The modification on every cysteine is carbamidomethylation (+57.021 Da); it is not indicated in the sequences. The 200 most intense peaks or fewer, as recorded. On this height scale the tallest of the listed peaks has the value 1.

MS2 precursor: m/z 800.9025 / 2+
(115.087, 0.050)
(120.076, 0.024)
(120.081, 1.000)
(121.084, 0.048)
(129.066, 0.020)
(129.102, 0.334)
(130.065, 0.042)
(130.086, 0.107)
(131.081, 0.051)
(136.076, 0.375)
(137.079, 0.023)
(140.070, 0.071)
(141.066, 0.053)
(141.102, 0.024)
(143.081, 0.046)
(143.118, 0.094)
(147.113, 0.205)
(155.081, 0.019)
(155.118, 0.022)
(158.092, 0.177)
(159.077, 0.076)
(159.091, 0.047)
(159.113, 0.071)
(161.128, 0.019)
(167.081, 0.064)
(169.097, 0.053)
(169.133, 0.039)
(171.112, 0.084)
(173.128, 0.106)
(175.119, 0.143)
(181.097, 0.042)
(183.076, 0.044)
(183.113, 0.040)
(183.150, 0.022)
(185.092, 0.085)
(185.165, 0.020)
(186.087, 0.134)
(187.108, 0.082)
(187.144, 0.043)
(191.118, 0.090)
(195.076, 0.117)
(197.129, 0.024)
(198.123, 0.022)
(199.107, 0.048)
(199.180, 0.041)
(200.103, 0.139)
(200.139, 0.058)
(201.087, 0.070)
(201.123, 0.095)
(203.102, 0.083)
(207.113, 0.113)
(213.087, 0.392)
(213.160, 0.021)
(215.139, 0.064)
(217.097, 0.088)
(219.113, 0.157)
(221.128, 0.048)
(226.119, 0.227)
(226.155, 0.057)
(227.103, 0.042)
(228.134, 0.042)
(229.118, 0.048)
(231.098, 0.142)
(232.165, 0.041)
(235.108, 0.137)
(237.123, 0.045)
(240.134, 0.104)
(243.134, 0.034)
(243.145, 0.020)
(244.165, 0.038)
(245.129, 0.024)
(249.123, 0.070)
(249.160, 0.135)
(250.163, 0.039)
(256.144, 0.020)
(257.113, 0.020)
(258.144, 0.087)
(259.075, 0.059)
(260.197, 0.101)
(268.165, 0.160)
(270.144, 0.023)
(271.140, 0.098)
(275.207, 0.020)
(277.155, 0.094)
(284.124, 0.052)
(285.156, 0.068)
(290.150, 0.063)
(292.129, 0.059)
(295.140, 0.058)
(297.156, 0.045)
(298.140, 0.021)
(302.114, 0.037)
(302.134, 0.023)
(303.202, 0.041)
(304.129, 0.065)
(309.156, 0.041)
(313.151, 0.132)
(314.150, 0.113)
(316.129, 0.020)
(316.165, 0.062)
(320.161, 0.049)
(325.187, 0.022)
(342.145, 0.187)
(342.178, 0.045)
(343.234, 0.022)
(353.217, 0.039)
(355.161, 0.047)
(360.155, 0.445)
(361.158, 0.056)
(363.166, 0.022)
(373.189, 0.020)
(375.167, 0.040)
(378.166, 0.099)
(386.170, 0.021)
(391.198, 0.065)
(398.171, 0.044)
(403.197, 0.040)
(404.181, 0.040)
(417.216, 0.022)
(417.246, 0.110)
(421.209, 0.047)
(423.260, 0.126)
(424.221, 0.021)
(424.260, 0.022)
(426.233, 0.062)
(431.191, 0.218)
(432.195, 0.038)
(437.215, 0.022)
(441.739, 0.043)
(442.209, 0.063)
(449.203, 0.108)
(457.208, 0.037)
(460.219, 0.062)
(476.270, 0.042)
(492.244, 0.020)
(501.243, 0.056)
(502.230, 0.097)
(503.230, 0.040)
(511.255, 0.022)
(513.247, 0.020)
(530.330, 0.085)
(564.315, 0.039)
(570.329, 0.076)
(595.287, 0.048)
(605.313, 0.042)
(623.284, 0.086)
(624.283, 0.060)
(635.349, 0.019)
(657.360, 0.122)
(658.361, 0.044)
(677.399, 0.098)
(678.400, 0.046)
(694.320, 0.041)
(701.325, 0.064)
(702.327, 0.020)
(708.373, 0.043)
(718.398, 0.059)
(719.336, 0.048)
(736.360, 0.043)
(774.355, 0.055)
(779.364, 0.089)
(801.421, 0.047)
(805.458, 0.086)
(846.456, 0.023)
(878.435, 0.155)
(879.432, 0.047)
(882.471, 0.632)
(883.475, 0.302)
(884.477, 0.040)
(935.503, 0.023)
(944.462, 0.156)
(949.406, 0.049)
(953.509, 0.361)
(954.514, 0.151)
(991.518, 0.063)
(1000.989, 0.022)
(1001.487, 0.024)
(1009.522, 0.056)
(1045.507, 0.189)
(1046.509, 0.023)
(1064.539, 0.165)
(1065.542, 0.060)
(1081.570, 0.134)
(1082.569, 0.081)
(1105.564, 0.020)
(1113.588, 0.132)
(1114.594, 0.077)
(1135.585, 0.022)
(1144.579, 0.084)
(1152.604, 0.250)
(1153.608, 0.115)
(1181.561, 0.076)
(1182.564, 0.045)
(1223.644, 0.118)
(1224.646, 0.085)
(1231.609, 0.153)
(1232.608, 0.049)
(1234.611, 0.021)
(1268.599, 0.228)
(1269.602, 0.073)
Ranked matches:
* ETFAAQAPQSFYLK: 0.99
PTMs: none
Elemental formula: C75H109N17O22
Mass error: -1.8 ppm
Bonds covered: 11 of 13
Neutral mass: 1599.790 Da
What each peak is:
y1: 147.11
y2: 260.20
y3: 423.26
y4: 570.33
y5: 657.36
y7: 882.47
y7 2+: 441.74
y8: 953.51
y9: 1081.57
y10: 1152.60
y11: 1223.64
b2: 231.10
b3: 378.17
b4: 449.20
b7: 719.34
y1-H2O: 129.10
y1-NH3: 130.09
y8-H2O: 935.50
y9-NH3: 1064.54
y10-NH3: 1135.59
b2-H2O: 213.09
b3-H2O: 360.16
b4-H2O: 431.19
b5-H2O: 502.23
b7-H2O: 701.33
a2: 203.10
a4: 421.21
int AA-CO: 115.09
int AP-CO: 141.10
int AA: 143.08
int AP: 169.10
int FA-CO: 191.12
int PQ-CO: 198.12
int AQ: 200.10
int SF-CO: 207.11
int SF-H2O: 217.10
int FA: 219.11
int TF-CO: 221.13
int PQ: 226.12
int SF: 235.11
int TF: 249.12
int YL-CO: 249.16
int AAQ: 271.14
int YL: 277.16
int FAA: 290.15
int PQS-H2O: 295.14
int QAP: 297.16
int PQS: 313.15
int TFA: 320.16
int AAQA: 342.18
int QSF: 363.17
int TFAA: 391.20
int SFY: 398.17
int FYL: 424.22
int PQSF: 460.22
int SFYL: 511.26
int PQSFY: 623.28
imm. F: 120.08
imm. Y: 136.08
imm. F isotope: 121.08
imm. Y isotope: 137.08
int YL-CO isotope: 250.16
b3-H2O isotope: 361.16
y3 isotope: 424.26
b4-H2O isotope: 432.20
b5-H2O isotope: 503.23
int PQSFY isotope: 624.28
y5 isotope: 658.36
b7-H2O isotope: 702.33
y7 isotope: 883.48
y7 2nd isotope: 884.48
y8 isotope: 954.51
y9-NH3 isotope: 1065.54
y9 isotope: 1082.57
y10 isotope: 1153.61
y11 isotope: 1224.65

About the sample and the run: The sample was obtained from Roseburia intestinalis L1-82. Recorded for this sample: strain: L1-82; genome: PRJNA30005; medium: YCFA with 0.5% acetylated galactoglucomannan; time: mid-exponential phase. The enzyme used for digestion was trypsin. For these measurements the instrument was Q Exactive and fragmentation was done by HCD.